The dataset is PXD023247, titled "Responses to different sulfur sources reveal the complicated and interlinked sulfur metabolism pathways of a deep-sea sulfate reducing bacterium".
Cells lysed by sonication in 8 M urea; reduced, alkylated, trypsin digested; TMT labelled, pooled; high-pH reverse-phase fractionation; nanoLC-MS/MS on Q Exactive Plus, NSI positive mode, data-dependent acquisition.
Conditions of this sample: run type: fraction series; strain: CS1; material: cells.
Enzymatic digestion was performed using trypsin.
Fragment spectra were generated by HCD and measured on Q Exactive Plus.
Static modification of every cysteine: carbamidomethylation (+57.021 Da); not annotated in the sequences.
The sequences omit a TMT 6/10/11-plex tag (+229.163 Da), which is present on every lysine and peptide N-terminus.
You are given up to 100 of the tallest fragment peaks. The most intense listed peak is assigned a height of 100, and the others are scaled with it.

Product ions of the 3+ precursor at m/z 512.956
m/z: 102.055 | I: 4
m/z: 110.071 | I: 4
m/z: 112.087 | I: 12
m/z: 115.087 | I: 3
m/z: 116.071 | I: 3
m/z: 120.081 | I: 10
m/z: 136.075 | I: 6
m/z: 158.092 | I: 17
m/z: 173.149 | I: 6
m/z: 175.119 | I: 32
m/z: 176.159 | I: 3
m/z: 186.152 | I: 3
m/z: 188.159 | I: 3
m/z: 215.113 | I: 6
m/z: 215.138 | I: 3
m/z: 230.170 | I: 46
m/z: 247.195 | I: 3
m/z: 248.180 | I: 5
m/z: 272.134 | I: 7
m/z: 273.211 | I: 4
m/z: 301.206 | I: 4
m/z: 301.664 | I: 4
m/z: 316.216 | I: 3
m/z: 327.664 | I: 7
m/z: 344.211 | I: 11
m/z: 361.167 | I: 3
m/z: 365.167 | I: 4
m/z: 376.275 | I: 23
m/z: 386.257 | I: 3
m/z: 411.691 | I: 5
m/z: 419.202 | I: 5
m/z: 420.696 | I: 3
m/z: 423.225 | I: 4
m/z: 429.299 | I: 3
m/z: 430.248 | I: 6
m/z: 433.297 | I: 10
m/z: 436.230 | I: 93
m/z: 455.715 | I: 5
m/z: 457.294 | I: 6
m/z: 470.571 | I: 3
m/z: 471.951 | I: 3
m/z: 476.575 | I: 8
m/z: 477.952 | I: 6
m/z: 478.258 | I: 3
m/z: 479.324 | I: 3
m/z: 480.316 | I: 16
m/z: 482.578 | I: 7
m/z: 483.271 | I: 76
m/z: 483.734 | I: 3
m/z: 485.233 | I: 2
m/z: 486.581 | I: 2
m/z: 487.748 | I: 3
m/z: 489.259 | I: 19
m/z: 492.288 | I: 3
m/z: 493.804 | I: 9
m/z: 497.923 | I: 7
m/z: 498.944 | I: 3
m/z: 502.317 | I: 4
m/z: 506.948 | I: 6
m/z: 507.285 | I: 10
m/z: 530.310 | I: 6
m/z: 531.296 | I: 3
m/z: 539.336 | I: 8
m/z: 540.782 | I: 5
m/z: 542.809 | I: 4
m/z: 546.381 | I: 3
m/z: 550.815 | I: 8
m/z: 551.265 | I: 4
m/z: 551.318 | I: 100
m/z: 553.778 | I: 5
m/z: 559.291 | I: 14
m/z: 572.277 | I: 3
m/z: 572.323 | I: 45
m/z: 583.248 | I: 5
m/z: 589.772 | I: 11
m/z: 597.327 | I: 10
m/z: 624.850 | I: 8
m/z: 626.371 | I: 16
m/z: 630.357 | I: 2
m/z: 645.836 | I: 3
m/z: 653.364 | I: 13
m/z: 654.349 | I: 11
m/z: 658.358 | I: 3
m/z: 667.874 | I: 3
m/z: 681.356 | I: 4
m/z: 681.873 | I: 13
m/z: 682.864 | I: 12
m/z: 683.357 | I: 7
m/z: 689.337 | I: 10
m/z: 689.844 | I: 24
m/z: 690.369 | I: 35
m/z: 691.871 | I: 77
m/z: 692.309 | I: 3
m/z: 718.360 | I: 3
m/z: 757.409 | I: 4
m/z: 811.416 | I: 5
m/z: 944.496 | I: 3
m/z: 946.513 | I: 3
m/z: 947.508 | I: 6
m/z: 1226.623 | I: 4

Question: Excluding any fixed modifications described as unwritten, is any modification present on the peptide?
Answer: Modifications to report: none.

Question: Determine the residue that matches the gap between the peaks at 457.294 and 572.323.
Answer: Gap of 115.029 observed, consistent with residue mass 115.027 for aspartate (D).

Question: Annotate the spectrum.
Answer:
175.12,y1 +R
436.23,y4 +FGG
483.27,y7^2 +GKD
540.78,y8^2 +D
597.33,y9^2 +L
344.21,b1 +N
457.29,b2 +L
572.32,b3 +D
493.80,b5^2 +GK
551.32,b6^2 +D
624.85,b7^2 +F
653.36,b8^2 +G
681.87,b9^2 +G
158.09,y1-NH3
215.11,y2-NH3
272.13,y3-NH3
419.20,y4-NH3
542.81,b6-NH3^2
316.22,a1
429.30,a2
506.95,precursor-H2O^3
530.31,int. DGK
112.09,imm(R-NH3)
120.08,imm(F)
230.17,whole tag
507.29,precursor-H2O^3 13C

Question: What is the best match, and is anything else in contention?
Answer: {"NLDGKDFGGR": "99%"}

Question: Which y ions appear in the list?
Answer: y1, y4, y7, y8 and y9.

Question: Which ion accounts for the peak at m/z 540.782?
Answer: m/z 540.782 = y8^2; the last 8 residues (DGKDFGGR), charge 2+.

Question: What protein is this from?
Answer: RNA-binding protein (DQK91_13565, A0A6P1ZFQ6), residues 62 to 71.